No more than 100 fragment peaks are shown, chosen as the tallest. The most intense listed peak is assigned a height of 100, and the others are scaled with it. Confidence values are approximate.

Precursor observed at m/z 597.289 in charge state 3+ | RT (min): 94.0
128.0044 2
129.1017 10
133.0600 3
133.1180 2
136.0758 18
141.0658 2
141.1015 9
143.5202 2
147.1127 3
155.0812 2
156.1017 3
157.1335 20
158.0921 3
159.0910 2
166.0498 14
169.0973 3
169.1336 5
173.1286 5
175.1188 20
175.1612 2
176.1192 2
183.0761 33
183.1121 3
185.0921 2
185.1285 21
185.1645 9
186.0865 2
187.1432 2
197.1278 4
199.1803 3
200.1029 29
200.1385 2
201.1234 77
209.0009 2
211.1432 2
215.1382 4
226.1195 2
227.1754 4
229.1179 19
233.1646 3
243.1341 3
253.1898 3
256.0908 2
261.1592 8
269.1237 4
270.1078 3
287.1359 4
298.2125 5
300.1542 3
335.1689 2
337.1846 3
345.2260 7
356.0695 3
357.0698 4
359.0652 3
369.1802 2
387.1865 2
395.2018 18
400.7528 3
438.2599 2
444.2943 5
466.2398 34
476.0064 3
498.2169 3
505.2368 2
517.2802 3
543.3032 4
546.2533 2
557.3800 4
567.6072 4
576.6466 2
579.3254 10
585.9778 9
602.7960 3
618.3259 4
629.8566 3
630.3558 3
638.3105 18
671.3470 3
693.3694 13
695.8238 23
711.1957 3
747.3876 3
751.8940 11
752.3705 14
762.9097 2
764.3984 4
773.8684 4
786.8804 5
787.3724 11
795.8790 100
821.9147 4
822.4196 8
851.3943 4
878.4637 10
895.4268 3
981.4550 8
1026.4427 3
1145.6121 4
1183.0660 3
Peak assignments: none
Sequence: no peptide assigned

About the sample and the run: Biological source: Escherichia coli. The sample: strain: K-12; material: cell pellet; medium: M9 minimal medium with glucose. Protein digestion was performed with trypsin. The measurements used Q Exactive Plus as the mass spectrometer and HCD for fragmentation.